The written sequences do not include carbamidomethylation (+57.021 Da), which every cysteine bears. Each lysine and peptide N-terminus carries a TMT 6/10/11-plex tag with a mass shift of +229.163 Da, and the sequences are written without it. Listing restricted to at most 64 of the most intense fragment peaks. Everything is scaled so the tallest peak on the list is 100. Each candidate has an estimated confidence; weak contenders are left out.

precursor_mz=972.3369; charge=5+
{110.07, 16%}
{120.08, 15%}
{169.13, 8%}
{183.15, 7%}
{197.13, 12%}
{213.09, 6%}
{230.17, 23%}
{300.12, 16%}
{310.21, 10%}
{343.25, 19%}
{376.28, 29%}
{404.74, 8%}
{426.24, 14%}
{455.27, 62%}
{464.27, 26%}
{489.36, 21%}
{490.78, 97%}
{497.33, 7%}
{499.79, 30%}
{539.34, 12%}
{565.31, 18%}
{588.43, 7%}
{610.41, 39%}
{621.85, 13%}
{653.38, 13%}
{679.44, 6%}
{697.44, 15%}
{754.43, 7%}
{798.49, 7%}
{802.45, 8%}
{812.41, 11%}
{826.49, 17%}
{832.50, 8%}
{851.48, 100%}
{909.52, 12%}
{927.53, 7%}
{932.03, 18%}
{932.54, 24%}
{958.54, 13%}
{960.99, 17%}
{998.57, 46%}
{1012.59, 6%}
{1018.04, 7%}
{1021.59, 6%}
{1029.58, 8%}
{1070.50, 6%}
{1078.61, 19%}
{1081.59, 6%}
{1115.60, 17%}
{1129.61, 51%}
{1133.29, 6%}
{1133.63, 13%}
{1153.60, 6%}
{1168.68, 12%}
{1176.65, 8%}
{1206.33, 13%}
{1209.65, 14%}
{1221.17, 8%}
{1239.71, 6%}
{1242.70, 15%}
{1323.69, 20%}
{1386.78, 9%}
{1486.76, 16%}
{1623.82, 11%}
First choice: LPGISETAMIFAGVDVTKEPIPVLPTVHYNMGGIPTNYK
Certainty: 99%
PTMs: only the fixed ones
Molecular formula: C215[13C]12H361N48[15N]3O61S2
Precursor error: +0.2 ppm
Bond coverage: 23 of 38
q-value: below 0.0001
Source protein: Succinate dehydrogenase [ubiquinone] flavoprotein subunit, mitochondrial (Sdha, Q8K2B3)
Protein positions: 380-418
Organism: Mus musculus
Fragment annotation:
imm H 110.07
imm F 120.08
internal PV-CO 169.13
internal PV 197.13
cleaved tag 230.17
internal IPV 310.21
b1 343.25
y1 376.28
y5^2 426.24
b3 497.33
y2 539.34
b4 610.41
y3 653.38
b5-H2O 679.44
b5 697.44
y4 754.43
a6 798.49
y12^2 812.41
b6 826.49
y5 851.48
b7-H2O 909.52
b7 927.53
y15^2 960.99
b8 998.57
y7 1021.59
y8 1078.61
y18^2 1115.60
b9 1129.61
y27^3 1133.29
y27^3 isotope 1133.63
y9 1209.65
b10 1242.70
y10 1323.69
y11 1486.76
y12 1623.82

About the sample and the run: Organism(s): Mus musculus. enzyme=trypsin. Setup: Orbitrap Exploris 240, HCD.